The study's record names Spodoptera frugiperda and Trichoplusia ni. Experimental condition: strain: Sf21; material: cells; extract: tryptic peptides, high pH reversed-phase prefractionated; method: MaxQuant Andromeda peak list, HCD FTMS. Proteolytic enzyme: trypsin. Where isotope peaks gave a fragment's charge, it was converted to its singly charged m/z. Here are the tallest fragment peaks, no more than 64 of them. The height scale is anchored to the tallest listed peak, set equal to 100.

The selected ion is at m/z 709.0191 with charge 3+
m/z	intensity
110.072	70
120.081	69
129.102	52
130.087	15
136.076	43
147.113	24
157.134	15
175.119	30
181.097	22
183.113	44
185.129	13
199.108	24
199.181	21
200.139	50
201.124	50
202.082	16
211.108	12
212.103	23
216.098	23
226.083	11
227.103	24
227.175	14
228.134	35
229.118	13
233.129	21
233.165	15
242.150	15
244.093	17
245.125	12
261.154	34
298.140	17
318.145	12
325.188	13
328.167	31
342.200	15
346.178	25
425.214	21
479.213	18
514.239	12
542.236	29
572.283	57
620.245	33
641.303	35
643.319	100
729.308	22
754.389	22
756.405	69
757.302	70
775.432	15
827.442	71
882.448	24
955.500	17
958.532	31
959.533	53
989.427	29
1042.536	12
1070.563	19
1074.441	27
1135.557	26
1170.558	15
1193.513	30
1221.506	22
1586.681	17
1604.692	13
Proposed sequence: VDW[Trp->Kynurenin]HVLQSNSQALAFYSR
Certainty: 85%
Other possibilities: none
Modified residues: oxidation to kynurenine on W3
Precursor error: -1.6 ppm
Bonds covered: 12 of 17
Measured neutral mass: 2124.035 Da
Stretches of unproven order: V1-H4, S8-N9, Y16-S17
Assignments: imm(H) = 110.072 | imm(F) = 120.081 | imm(Y) = 136.076 | y1 = 175.119 | y2-17 = 245.125 | y3 = 425.214 | a4 = 514.239 | b4 = 542.236 | y4 = 572.283 | b5 = 641.303 | y5 = 643.319 | b6 = 754.389 | y6 = 756.405 | y7 = 827.442 | b7 = 882.448 | y8 = 955.500 | y9 = 1042.536 | b10 = 1170.558